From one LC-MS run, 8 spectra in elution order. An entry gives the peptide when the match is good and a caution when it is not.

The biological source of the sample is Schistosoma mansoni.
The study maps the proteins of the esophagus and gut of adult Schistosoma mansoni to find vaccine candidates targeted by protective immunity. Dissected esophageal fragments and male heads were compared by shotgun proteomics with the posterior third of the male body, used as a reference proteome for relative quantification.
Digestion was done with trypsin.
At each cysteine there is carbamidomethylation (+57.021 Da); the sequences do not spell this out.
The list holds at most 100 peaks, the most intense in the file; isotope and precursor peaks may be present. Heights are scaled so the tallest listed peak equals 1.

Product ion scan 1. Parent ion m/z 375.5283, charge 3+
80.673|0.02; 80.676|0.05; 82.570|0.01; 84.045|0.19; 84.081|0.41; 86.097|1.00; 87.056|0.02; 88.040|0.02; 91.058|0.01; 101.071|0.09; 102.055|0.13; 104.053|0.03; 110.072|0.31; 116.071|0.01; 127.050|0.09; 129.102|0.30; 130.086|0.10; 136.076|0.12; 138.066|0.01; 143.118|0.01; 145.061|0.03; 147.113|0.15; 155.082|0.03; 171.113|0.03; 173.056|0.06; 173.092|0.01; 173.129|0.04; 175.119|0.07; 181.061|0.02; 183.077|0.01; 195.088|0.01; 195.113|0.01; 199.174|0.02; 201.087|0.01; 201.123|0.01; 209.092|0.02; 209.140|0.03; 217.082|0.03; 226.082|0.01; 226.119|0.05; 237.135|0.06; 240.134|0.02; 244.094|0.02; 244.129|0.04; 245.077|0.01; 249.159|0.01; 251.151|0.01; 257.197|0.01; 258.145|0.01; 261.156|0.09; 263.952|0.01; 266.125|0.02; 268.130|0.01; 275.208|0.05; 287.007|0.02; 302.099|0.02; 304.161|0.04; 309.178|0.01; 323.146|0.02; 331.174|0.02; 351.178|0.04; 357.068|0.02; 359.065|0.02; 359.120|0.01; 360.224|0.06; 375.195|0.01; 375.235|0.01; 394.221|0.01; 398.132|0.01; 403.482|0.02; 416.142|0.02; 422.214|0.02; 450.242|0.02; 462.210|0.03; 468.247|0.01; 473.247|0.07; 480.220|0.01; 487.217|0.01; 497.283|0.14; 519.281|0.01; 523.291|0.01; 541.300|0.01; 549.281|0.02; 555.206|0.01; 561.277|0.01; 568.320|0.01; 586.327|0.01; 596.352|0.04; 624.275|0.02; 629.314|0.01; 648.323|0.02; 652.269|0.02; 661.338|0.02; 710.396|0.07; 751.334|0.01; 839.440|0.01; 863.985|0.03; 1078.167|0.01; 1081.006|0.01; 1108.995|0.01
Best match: LGDENVHVNK
Certainty: almost certain
Not ruled out: none close
Error: +0.8 ppm
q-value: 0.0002
Observed mass: 1123.563 Da
Annotated peaks:
86.097	immonium L/I
84.081	immonium K-17
110.072	immonium H
129.102	y1-18
84.045	immonium E-18
147.113	y1
497.283	y4
102.055	immonium E
130.086	y1-17
261.156	y2
710.396	y6
360.224	y3
237.135	int(VH)
173.056	int(GD)
596.352	y5
351.178	int(NVH)
244.129	y2-17
145.061	int(GD-28)
209.140	int(VH-28)
171.113	b2
217.082	int(DE-28)
88.040	immonium D
302.099	int(GDE)
244.094	int(EN)
87.056	immonium N
416.142	int(GDEN)
143.118	a2
245.077	int(DE)
258.145	a3
480.220	int(ENVH)
359.120	int(DEN)
839.440	y7
226.082	int(EN-18)
268.130	b3-18

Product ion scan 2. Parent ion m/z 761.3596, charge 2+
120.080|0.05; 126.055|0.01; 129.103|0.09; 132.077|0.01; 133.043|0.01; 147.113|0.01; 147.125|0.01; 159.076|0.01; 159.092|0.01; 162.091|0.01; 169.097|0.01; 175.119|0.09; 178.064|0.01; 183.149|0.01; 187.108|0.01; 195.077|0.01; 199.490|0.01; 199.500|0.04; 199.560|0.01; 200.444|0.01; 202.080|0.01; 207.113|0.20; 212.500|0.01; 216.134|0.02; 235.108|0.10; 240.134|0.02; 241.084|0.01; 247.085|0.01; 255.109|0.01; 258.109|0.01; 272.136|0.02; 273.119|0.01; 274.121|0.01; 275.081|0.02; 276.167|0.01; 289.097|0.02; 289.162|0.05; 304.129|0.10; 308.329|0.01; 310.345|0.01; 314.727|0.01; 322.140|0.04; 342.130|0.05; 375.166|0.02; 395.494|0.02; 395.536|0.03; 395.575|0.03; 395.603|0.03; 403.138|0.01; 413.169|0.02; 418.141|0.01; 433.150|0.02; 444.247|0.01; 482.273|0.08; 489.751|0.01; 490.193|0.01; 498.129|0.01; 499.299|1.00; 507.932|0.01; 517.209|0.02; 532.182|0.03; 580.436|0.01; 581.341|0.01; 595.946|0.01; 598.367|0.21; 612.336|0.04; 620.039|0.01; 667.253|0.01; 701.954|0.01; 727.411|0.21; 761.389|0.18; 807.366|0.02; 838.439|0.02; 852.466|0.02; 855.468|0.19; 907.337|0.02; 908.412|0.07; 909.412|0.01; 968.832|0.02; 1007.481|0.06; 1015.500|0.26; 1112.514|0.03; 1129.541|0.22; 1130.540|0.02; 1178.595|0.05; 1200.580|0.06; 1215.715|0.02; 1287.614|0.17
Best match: SFSANCQEVPINR
Certainty: almost certain
Not ruled out: none close
Error: +0.3 ppm
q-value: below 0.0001
Organism: Schistosoma mansoni
Observed mass: 1520.705 Da
Annotated peaks:
499.299	y4
1015.500	y8
1129.541	y9
598.367	y5
727.411	y6
207.113	a2
855.468	y7
1287.614	y11
235.108	b2
304.129	b3-18
175.119	y1
482.273	y4-17
1200.580	y10
120.080	immonium F
289.162	y2
322.140	b3
1112.514	y9-17
532.182	int(NCQE)
838.439	y7-17
433.150	int(SANC)
375.166	b4-18
272.136	y2-17
517.209	int(CQEV)
289.097	int(CQ)
275.081	int(NC)
1130.540	y9 M+1
581.341	y5-17
490.193	b5-17
273.119	int(SAN)
418.141	int(CQE)
258.109	int(QE)
159.076	int(SA)
403.138	int(NCQ)
133.043	immonium C(cam)
667.253	b6
255.109	int(SAN-18)
247.085	int(NC-28)

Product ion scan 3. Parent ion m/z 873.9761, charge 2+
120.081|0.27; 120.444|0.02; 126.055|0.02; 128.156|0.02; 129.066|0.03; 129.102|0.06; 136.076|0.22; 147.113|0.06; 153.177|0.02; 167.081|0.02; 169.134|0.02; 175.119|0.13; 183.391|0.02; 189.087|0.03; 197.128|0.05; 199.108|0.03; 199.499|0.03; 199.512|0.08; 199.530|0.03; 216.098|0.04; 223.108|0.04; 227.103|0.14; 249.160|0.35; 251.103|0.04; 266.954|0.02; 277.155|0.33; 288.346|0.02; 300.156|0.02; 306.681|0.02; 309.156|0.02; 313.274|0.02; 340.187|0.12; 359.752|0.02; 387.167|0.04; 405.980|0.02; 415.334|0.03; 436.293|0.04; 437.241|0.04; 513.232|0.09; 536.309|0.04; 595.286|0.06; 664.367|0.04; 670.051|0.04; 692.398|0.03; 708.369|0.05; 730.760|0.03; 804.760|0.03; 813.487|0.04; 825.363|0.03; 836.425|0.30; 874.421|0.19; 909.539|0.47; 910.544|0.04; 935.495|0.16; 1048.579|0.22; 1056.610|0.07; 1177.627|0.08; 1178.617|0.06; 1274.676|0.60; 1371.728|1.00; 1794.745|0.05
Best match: LYVPPELVQIYQER
Certainty: almost certain
Not ruled out: none close
Error: +1.4 ppm
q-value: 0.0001
Observed mass: 1745.938 Da
Annotated peaks:
1371.728	y11
1274.676	y10
249.160	a2
277.155	b2
836.425	y6
136.076	immonium Y
1048.579	y8
935.495	y7
227.103	int(PE)
175.119	y1
340.187	int(PEL)
1177.627	y9
595.286	y4
197.128	int(VP)
708.369	y5
437.241	int(PPEL)
664.367	int(PPELVQ)
536.309	int(PPELV)
199.108	int(PE-28)
169.134	int(VP-28)

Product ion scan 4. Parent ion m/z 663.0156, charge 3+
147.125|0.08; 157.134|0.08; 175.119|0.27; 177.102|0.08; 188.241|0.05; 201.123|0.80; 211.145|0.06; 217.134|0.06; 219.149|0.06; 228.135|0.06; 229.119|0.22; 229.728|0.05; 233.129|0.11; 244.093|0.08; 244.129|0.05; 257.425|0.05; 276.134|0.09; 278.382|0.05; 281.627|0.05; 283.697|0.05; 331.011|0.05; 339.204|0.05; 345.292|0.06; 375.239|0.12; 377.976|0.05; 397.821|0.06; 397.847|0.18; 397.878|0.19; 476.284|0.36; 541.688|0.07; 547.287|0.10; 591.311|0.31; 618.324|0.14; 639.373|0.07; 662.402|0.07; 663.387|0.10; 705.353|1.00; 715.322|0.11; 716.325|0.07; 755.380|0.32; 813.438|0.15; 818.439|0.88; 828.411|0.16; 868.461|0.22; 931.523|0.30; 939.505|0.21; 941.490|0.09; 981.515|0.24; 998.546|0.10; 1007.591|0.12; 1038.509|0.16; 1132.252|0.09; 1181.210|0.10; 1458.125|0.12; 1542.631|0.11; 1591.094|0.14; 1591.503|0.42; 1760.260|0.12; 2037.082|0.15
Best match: DLIDKEVDQLLNDSLTR
Certainty: almost certain
Not ruled out: none close
Error: -1.0 ppm
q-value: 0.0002
Observed mass: 1986.025 Da
Annotated peaks:
705.353	y6
818.439	y7
201.123	a2
476.284	y4
591.311	y5
931.523	y8
175.119	y1
229.119	b2
1038.509	b9-18
813.438	b7
244.093	int(DQ)
228.135	int(LN)
244.129	int(DK)

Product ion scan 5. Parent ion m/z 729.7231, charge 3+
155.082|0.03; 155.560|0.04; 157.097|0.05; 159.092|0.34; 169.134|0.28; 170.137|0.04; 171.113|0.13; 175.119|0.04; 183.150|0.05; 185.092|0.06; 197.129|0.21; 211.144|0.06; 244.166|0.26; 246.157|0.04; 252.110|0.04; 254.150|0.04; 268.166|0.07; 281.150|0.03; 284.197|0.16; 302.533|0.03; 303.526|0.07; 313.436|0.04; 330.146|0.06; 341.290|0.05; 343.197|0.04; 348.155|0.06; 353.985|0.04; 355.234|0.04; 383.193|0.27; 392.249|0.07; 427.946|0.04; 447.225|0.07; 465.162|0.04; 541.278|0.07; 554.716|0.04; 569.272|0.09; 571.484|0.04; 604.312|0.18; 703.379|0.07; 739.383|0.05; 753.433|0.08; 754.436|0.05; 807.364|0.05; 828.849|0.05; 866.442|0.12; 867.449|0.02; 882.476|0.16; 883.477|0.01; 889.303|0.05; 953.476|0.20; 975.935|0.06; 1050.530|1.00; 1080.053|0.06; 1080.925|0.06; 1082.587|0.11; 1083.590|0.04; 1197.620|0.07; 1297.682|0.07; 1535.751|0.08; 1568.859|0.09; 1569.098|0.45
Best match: GILATPVADWLPSYVSCLPK
Certainty: almost certain
Not ruled out: none close
Error: +1.3 ppm
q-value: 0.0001
Organism: Schistosoma mansoni
Observed mass: 2186.147 Da
Annotated peaks:
1050.530	y9
159.092	immonium W
169.134	int(PV-28)
383.193	int(PVAD)
244.166	y2
197.129	int(PV)
953.476	y8
604.312	y5
284.197	b3
171.113	b2
866.442	y7
569.272	int(PVADW)
1535.751	y13
447.225	int(PSYV)
268.166	int(PVA)
703.379	y6
330.146	int(PSY-18)
185.092	int(PS)
348.155	int(PSY)
211.144	int(LP)
157.097	int(PS-28)
183.150	int(LP-28)
355.234	b4
170.137	int(PV-28) M+1
867.449	y7 M+1

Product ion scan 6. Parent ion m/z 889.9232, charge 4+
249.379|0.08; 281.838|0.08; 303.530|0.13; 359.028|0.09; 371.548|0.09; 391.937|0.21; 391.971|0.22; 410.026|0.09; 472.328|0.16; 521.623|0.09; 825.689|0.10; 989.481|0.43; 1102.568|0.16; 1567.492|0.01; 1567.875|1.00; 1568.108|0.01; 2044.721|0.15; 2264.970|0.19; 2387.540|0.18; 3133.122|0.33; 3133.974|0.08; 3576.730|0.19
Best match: SVVDM(ox)SQVEQDVEILWDAGEAHLGTDEDAIIR
Certainty: about even
Not ruled out: none close
Observed mass: 3555.664 Da
Annotated peaks:
989.481	y9
472.328	y4
1102.568	y10

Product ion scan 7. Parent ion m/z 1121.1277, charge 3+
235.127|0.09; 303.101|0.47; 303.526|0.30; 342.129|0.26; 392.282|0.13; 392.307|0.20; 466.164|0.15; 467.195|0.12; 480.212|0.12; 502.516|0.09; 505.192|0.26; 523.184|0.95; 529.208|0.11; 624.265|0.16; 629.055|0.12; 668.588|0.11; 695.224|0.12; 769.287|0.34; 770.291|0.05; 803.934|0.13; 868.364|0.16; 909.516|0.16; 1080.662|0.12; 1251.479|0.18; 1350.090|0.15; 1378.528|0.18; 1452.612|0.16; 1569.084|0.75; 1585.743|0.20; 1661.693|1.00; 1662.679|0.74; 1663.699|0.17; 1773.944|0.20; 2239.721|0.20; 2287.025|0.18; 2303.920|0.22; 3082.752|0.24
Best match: (ac)-MEYGYTVYPDEYFPSVQEEEEEEWDR
Certainty: about even
Not ruled out: none close
Observed mass: 3360.361 Da
Annotated peaks:
1661.693	y13
523.184	b4
303.101	b2
769.287	b6-18
342.129	int(PDE)
505.192	int(YPDE)
1378.528	y10
868.364	b7-18
466.164	b3
770.291	b6-18 M+1

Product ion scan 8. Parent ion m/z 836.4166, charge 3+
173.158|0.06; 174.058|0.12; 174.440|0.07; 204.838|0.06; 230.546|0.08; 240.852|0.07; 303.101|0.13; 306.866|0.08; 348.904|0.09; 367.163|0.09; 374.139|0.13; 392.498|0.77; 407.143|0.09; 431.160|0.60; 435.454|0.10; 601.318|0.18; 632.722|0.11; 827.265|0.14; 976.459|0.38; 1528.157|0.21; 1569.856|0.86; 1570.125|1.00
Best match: (ac)-MEAGLLVSAQTLQFPDYPDIEK
Certainty: highly likely
Not ruled out: none close
Error: -0.9 ppm
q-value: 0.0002
Organism: Schistosoma mansoni
Observed mass: 2506.228 Da
Annotated peaks:
431.160	b4
976.459	y8
601.318	y5
374.139	b3
303.101	b2
174.058	b1